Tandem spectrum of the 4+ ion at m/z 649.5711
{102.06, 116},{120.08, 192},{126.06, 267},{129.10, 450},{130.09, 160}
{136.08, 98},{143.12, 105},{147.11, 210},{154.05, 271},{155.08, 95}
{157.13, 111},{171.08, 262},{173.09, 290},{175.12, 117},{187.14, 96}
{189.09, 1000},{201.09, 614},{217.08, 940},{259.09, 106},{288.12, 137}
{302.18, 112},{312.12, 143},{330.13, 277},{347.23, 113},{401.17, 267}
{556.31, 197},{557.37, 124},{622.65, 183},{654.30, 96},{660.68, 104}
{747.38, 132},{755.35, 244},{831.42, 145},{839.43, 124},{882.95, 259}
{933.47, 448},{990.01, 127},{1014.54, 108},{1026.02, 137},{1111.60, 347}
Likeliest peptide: SEAEEAITSFN[Ammonia-loss]GHKPPGSSEPITVK
Conf.: 0.35
Fragment ions: 102.06 [imm(E)], 120.08 [imm(F)], 129.10 [y_1-H2O], 130.09 [y_1-NH3], 147.11 [y_1], 155.08 [int PG], 173.09 [int EA-CO], 189.09 [a_2], 201.09 [int EA], 217.08 [b_2], 259.09 [int EE], 288.12 [b_3], 312.12 [int EAE-H2O], 330.13 [int EAE], 347.23 [y_3], 401.17 [int AEEA], 556.31 [y_11^2+], 557.37 [y_5], 622.65 [y_18^3+], 839.43 [y_16^2+], 882.95 [y_17^2+], 933.47 [y_18^2+], 990.01 [y_19^2+], 1014.54 [y_10], 1111.60 [y_11]

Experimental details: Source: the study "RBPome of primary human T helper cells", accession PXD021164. The specimen is from Homo sapiens. The study maps RNA-binding proteins (the RBPome) of primary T helper cells by UV crosslinking followed by oligo-dT RNA interactome capture and orthogonal organic phase separation. This human RNA interactome capture subset compares UV-crosslinked with non-crosslinked CD4+ T cell blasts cultured under TH0 conditions from separate donors, plus one induced regulatory T cell sample. The sample: material: CD4+ T helper cells (TH0 culture); treatment: UV crosslinking; extract: oligo-dT RNA interactome capture eluate, RNase treated. The proteins had been digested by trypsin. Data were collected with HCD fragmentation on Q Exactive HF.